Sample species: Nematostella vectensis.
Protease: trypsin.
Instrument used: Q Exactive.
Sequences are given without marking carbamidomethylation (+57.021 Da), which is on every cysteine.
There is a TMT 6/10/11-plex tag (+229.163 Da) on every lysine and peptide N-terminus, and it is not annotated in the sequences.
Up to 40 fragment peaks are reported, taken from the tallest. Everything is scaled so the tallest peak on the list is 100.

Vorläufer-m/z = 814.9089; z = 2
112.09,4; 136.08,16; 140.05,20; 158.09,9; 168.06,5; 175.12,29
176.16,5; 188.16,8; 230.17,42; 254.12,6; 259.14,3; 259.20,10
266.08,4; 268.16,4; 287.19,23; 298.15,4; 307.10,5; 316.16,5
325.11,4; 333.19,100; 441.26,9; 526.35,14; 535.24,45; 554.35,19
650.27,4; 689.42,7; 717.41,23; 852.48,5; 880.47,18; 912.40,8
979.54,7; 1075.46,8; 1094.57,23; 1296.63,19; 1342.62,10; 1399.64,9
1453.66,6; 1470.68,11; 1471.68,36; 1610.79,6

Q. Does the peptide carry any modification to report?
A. No, none to report.

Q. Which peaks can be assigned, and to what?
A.
* 175.12 = y1+
* 333.19 = y3+
* 535.24 = y5+
* 650.27 = y6+
* 912.40 = y8+
* 1075.46 = y9+
* 1342.62 = y12+
* 287.19 = b1+
* 441.26 = b3+
* 554.35 = b4+
* 717.41 = b5+
* 880.47 = b6+
* 979.54 = b7+
* 1094.57 = b8+
* 1296.63 = b10+
* 158.09 = y1-NH3+
* 259.14 = y2-NH3+
* 316.16 = y3-NH3+
* 259.20 = a1+
* 526.35 = a4+
* 689.42 = a5+
* 852.48 = a6+
* 268.16 = internal-PGL
* 112.09 = imm. R-NH3
* 136.08 = imm. Y
* 230.17 = cleaved tag

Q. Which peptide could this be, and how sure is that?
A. GPGLYYVDSDGTR, very strong, 99%

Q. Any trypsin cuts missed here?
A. Missed sites: 0.

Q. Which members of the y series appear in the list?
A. y1, y3, y5, y6, y8, y9 and y12.

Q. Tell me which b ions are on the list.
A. b1, b3, b4, b5, b6, b7, b8 and b10.